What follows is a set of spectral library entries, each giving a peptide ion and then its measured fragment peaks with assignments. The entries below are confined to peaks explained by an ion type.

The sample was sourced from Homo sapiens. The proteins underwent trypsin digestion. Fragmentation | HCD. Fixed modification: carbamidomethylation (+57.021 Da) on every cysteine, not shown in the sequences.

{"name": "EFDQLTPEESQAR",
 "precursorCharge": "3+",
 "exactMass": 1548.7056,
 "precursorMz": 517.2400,
 "mz": [120.0808,158.0920,175.1191,246.1561,249.1234,259.1079,277.1191,356.1458,357.1841,374.1347,374.2135,391.1599,408.6958,458.2255,461.2462,502.1948,520.2035,572.2767,590.2889,615.2762,633.2875,701.3190,719.3327,799.3585,816.3846],
 "relInt": [33.3,5.4,41.7,11.0,11.8,22.0,4.4,9.5,9.7,35.0,4.5,24.5,17.3,5.5,50.5,20.0,4.2,11.3,71.2,9.2,4.4,14.7,47.0,5.3,100.0],
 "ann": ["imm(F)","y1-NH3","y1","y2","a2","b2-H2O","b2","int(PEE)","y3-NH3","b3-H2O","y3","int(FDQ)","y7²⁺","int(DQLT)","y4","b4-H2O","b4","y5-H2O","y5","b5-H2O","b5","y6-H2O","y6","y7-NH3","y7"]}
Match probability: 0.99

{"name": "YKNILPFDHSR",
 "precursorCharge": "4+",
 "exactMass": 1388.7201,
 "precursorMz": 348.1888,
 "mz": [110.0721,120.0813,136.0761,175.1195,200.1086,200.1397,217.1341,225.0981,228.1352,245.1289,253.0954,253.4581,257.6224,262.1516,275.1394,292.1663,331.1566,356.2310,360.1570,370.6797,379.6835,381.1985,382.1857,388.1979,389.1833,399.2108,400.1616,406.2090,491.2992,496.2263,497.2126,501.2821,502.2668,514.2382,519.2936,643.2960,644.2845,661.3065],
 "relInt": [3.2,7.5,21.6,10.2,3.3,7.0,38.2,3.2,6.4,9.1,3.5,4.4,3.3,9.4,2.4,13.6,11.6,5.3,7.9,5.5,100.0,4.2,2.4,1.2,2.7,57.7,2.4,15.3,9.1,2.9,5.0,1.2,9.3,60.9,32.6,5.1,4.7,69.0],
 "ann": ["imm(H)","imm(F)","imm(Y)","y1","y3²⁺","int(NI-CO)","int(PF-CO)","int(HS)","int(NI)","int(PF)","int(DH)","y6³⁺","y4²⁺","y2","b2-NH3","b2","y5²⁺","int(KNI)","int(PFD)","y6-H2O²⁺","y6²⁺","y3-H2O","y3-NH3","b3-H2O","b3-NH3","y3","int(FDH)","b3","a4","y4-H2O","y4-NH3","b4-H2O","b4-NH3","y4","b4","y5-H2O","y5-NH3","y5"]}
Match probability: 0.99

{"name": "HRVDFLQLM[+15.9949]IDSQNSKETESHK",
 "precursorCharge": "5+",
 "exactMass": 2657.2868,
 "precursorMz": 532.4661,
 "mz": [101.0712,102.0553,110.0715,120.0808,129.1023,130.0861,147.1124,201.1232,216.0976,225.0983,229.1188,254.6342,261.1266,266.1620,284.1732,299.4960,328.1681,371.2058,384.7112,386.2029,448.7401,480.2651,496.7701,505.2822,508.2637,519.6646,519.8649,520.0662,520.2632,578.7997,585.7725,601.2943,628.7986,629.2938,637.8018,655.3288,686.3094,695.3140,712.3240,730.3423,742.8481,750.3947,751.8580,768.4156,825.3785,858.4363,896.4735,945.4551],
 "relInt": [14.8,4.0,17.1,11.5,24.0,7.7,9.9,6.6,3.7,3.2,7.5,10.8,4.3,4.2,3.9,5.5,5.9,7.1,15.4,6.0,100.0,6.4,6.4,46.7,3.6,12.4,24.5,18.0,10.2,15.5,4.1,6.2,5.3,6.3,21.4,7.2,7.2,33.7,3.4,6.4,6.7,3.2,27.8,14.3,4.3,2.9,13.5,3.2],
 "ann": ["imm(Q)","imm(E)","imm(H)","imm(F)","y1-H2O","y1-NH3","y1","int(ID-CO)","int(SQ)","int(SH)","int(ID)","b4²⁺","int(LM[+15.9949])","y2-H2O","y2","b7³⁺","b5²⁺","y3","b6²⁺","b9³⁺","b7²⁺","a4","b8-NH3²⁺","b8²⁺","b4","precursor-CH4SO⁵⁺","precursor-CH4SO⁵⁺ iso1","precursor-CH4SO⁵⁺ iso2","precursor-CH4SO⁵⁺ iso3","b9²⁺","y10-NH3²⁺","y5","y11-H2O²⁺","y11-NH3²⁺","y11²⁺","b5","y12-H2O²⁺","y12²⁺","y6-H2O","y6","y13-H2O²⁺","b6-H2O","y13²⁺","b6","y14²⁺","y7","b7","y8"]}
Match probability: 0.99